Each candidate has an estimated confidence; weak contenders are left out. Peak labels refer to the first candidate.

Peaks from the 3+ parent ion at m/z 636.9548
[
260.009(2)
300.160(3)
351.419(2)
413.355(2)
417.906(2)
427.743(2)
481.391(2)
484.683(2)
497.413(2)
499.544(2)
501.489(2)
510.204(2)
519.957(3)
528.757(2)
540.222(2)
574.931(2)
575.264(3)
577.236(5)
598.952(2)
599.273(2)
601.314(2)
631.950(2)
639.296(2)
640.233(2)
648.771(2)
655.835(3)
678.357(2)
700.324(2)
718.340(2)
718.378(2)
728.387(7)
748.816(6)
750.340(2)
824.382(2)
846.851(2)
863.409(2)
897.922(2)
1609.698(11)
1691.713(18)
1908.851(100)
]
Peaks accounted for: none
Leading candidate: no confident match

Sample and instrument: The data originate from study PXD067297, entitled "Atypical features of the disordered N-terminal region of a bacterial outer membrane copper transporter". Sample: Caulobacter vibrioides NA1000. Recorded for this sample: strain: NA1000; medium: PYE. The proteins underwent trypsin digestion. The mass spectrometer was timsTOF Pro.